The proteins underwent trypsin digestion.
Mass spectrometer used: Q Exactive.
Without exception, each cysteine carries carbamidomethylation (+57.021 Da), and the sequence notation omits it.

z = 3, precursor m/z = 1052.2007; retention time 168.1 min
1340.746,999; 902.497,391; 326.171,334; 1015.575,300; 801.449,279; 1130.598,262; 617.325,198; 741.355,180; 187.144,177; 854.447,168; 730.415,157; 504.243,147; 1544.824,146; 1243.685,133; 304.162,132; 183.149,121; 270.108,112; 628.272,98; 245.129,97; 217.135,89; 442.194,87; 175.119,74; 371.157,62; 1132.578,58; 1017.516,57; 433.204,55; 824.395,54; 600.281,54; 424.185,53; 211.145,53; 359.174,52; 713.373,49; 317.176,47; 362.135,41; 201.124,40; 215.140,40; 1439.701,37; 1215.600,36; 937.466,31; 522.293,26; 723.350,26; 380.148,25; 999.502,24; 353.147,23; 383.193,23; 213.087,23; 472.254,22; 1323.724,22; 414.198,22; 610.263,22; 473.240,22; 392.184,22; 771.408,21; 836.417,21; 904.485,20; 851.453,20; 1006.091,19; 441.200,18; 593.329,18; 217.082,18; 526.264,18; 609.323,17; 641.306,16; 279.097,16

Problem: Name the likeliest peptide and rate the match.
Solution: TIPGDTAWLLYDTYGFPLDLTALIAEER
Assignment confidence: high

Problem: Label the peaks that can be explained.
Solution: y1+ 175.119, internal-IP-CO 183.149, a2+ 187.144, internal-IP 211.145, b2+ 215.140, internal-DT 217.082, internal-FP-CO 217.135, internal-FP 245.129, internal-PGD 270.108, internal-YD 279.097, y2+ 304.162, internal-PLD 326.171, internal-TAW 359.174, internal-YDT-H2O 362.135, internal-PGDT 371.157, internal-YDT 380.148, internal-IPGD 383.193, internal-LYD 392.184, y3+ 433.204, internal-PGDTA 442.194, internal-TAWL 472.254, internal-FPLD 473.240, y4+ 504.243, y5+ 617.325, internal-PGDTAW 628.272, y6-NH3+ 713.373, y6+ 730.415, y7+ 801.449, b8-H2O+ 824.395, y15++ 854.447, y8+ 902.497, b9-H2O+ 937.466, y9+ 1015.575, y10+ 1130.598, y11+ 1243.685, y12-NH3+ 1323.724, y12+ 1340.746, y14+ 1544.824